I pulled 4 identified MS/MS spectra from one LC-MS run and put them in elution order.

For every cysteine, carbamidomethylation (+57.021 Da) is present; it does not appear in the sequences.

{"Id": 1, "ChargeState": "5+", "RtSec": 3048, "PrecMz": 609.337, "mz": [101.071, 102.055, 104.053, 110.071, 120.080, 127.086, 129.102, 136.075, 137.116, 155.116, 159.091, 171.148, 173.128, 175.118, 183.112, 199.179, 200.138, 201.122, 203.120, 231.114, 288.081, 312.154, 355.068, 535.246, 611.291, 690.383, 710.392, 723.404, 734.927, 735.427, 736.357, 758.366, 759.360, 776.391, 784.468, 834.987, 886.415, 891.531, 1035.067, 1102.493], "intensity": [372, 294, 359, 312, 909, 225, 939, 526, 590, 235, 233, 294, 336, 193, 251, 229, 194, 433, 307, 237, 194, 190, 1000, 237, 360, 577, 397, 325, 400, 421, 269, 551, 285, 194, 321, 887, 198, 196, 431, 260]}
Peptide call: FTASAGIQVVGDDLTVTNPKRIAKAVNEK (0.90)
Taxon: Homo sapiens
Residues whose order the peaks leave open: F1-G6, I7-Q8, G11-D13, T17-K29
Labelled peaks: 101.071 immonium Q | 102.055 immonium E | 120.080 immonium F | 129.102 y1-H2O | 231.114 b2-H2O | 288.081 internal-GDD | 535.246 b6 | 690.383 y19+++ | 723.404 y20+++ | 734.927 y13++ | 735.427 y13++ isotope | 759.360 b8-NH3 | 776.391 b8 | 784.468 y14++ | 834.987 y15++ | 891.531 y16++ | 1035.067 y19++

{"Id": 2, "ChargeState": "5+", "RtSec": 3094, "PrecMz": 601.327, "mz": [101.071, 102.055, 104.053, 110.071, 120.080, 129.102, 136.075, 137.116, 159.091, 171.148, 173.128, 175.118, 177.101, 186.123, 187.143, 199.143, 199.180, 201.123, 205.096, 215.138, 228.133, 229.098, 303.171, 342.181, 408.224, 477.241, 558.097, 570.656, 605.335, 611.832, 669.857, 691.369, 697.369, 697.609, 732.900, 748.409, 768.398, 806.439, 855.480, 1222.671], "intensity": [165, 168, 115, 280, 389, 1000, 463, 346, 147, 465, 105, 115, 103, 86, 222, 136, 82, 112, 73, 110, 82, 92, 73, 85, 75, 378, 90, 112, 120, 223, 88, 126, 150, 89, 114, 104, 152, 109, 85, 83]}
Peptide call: VVQGKEPAHLMSLFGGKPMIIYKGGTSR at M+1 (0.90)
Taxon: Homo sapiens
Residues whose order the peaks leave open: Q3-L13, G15-K17, P18-I21, G24-S27
Labelled peaks: 101.071 immonium Q | 102.055 immonium E | 104.053 immonium M | 110.071 immonium H | 120.080 immonium F | 136.075 immonium Y | 171.148 a2 | 173.128 internal-SL-CO | 175.118 y1 | 177.101 internal-FG-CO | 186.123 internal-GK | 199.143 b2 | 201.123 internal-SL | 205.096 internal-FG | 228.133 internal-VQ | 229.098 internal-PM | 303.171 y6++ | 342.181 internal-PMI | 408.224 y11+++ | 477.241 y5 | 605.335 y6 | 611.832 y11++ | 732.900 y14++ | 768.398 y7 | 806.439 y15++

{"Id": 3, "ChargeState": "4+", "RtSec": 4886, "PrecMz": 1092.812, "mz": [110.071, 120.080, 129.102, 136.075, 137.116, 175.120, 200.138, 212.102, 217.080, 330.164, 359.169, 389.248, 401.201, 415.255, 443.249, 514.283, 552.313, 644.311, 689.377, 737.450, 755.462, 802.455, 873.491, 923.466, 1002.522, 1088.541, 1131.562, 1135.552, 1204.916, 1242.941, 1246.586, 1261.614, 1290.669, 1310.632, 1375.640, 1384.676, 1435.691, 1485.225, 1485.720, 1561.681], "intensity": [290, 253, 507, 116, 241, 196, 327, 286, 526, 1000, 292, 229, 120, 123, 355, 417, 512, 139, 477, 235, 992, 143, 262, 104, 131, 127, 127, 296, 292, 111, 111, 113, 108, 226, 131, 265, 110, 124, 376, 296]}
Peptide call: SELIAKIPNFWVTTFVNHPQVSALLGEEDEEALHYLTR at M+1 (0.85)
Taxon: Homo sapiens
Residues whose order the peaks leave open: S1-E2, K6-I7, P8-V12, T13-F15, V16-H18, P19-A23, G26-E27, L36-T37
Labelled peaks: 110.071 immonium H | 120.080 immonium F | 136.075 immonium Y | 175.120 y1 | 200.138 internal-AK | 212.102 internal-PN | 217.080 b2 | 330.164 b3 | 359.169 internal-PNF | 389.248 y3 | 415.255 a4 | 443.249 b4 | 514.283 b5 | 552.313 y4 | 644.311 internal-PNFWV | 689.377 y5 | 737.450 b7-H2O | 755.462 b7 | 802.455 y6 | 873.491 y7 | 1002.522 y8 | 1131.562 y9 | 1135.552 y20++ | 1204.916 y31+++ | 1246.586 y10 | 1290.669 b23++ | 1310.632 y23++ | 1375.640 y11 | 1485.225 y26++ | 1485.720 y26++ isotope | 1561.681 y13

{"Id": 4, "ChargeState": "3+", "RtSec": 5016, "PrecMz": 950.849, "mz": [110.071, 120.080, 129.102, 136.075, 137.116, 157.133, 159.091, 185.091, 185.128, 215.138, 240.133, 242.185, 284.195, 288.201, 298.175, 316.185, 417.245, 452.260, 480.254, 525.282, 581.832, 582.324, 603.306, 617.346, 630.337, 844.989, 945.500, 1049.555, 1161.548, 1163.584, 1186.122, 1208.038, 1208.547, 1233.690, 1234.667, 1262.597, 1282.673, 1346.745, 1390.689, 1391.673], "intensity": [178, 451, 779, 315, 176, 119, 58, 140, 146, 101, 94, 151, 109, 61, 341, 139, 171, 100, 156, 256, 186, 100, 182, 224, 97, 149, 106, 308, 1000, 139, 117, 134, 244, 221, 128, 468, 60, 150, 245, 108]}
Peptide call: ALTGHLEEVVLALLKTPAQFDADELR at M+1 (0.90)
Taxon: Homo sapiens
Residues whose order the peaks leave open: A1-L2, G4-H5, L6-V10, L11-A12, P17-D21, A22-D23, L25-R26
Labelled peaks: 110.071 immonium H | 120.080 immonium F | 157.133 a2 | 185.128 b2 | 215.138 internal-LT | 242.185 internal-LK | 284.195 internal-VLA | 288.201 y2 | 417.245 y3 | 452.260 a5 | 480.254 b5 | 525.282 b10++ | 603.306 y5 | 617.346 b12++ | 844.989 b16++ | 1049.555 b10 | 1161.548 y10 | 1233.690 b12 | 1262.597 y11 | 1282.673 y23++ | 1346.745 b13 | 1390.689 y12

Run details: Biological source: Homo sapiens. Experimental condition: material: cell lysate; method: SILAC, Q Exactive; silac pair: MCF-10A vs MCF-7. The enzyme used for digestion was trypsin. How were the ions fragmented? By HCD.